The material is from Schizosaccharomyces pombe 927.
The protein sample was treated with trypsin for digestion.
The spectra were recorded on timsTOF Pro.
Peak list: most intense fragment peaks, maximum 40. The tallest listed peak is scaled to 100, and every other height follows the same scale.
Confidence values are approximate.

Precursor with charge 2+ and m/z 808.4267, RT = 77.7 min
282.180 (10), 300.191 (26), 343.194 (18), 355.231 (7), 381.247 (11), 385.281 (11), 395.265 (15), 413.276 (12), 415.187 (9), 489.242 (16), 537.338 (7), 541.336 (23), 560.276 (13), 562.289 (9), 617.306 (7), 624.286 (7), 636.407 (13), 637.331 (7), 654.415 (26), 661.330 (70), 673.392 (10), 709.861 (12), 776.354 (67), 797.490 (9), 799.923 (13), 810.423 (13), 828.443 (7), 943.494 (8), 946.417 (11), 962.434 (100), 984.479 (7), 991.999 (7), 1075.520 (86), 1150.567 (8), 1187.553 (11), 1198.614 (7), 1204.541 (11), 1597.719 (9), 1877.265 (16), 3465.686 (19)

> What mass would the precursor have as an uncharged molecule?
From (m/z − 1.00728) × 2 we get 1614.839 Da.

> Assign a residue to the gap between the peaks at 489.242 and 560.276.
Between the peaks lies a gap of 71.034, matching alanine (A), for which the residue mass is 71.037.

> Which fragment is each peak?
489.242 y4; 560.276 y5; 661.330 y6; 776.354 y7; 962.434 y8; 1075.520 y9; 300.191 b3; 413.276 b4; 541.336 b5; 654.415 b6; 282.180 b3-18; 395.265 b4-18; 636.407 b6-18; 385.281 a4; 355.231 LQL internal

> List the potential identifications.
{"VVTLQLWDTAGQER": "firm"}

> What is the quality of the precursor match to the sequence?
Theoretical m/z = 808.4256, thus error = +1.4 ppm.

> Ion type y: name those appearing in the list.
y4, y5, y6, y7, y8 and y9.

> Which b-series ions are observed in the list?
b3, b4, b5 and b6.

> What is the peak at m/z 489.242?
m/z: 489.242 | Ion: y4 | Description: the last 4 residues (GQER), charge 1+